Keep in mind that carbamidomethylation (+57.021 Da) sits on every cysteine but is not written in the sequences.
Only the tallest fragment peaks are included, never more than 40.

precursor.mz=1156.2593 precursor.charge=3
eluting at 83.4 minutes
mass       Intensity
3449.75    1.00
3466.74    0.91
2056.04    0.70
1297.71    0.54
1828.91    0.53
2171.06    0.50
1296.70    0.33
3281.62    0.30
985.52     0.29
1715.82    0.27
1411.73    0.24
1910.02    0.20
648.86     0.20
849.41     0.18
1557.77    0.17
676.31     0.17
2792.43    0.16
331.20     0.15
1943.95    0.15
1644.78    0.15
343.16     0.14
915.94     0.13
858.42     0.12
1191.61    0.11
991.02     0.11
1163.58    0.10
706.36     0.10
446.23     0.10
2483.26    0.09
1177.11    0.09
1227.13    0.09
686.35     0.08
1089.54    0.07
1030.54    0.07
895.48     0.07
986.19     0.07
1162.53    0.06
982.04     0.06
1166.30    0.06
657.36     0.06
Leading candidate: TIGIGNTNDEFGGPLASAINLDPLTPVIETDPSK [0.90]
Molecular formula: C152H244N38O54; Calculated mass: 3465.7515 Da; Precursor error: +1.3 ppm; Share of listed intensity explained: 62%; Bond coverage: 13 of 33; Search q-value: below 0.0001; Protein match: TonB-linked outer membrane protein, SusC/RagA family (SAMN05444388_101374, A0A1M5GE35); Protein's organism: Flavobacterium johnsoniae; Precursor neutral mass: 3465.756 Da; Order not shown by the fragments: T1-T7, N8-F11, G12-L15, N20-L21, P23-T25, P26-I28, E29-T30, P32-K34
Fragment ions: [(331.20, "y3"), (343.16, "int. NLD"), (446.23, "y4"), (648.86, "y12++"), (657.36, "b7"), (676.31, "y6"), (706.36, "y13++"), (985.52, "y9"), (991.02, "y19++"), (1162.53, "b11"), (1296.70, "y12"), (1411.73, "y13"), (1557.77, "b16"), (1644.78, "b17"), (1715.82, "b18"), (1828.91, "b19"), (1910.02, "y18"), (2056.04, "b21"), (2171.06, "b22"), (2792.43, "y27-H2O"), (3466.74, "p")]

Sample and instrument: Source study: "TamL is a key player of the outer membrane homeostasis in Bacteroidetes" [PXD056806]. The specimen is from Flavobacterium johnsoniae. The sample: medium: CYE medium. Proteins were cut into peptides with trypsin. Instrument of acquisition: timsTOF Pro.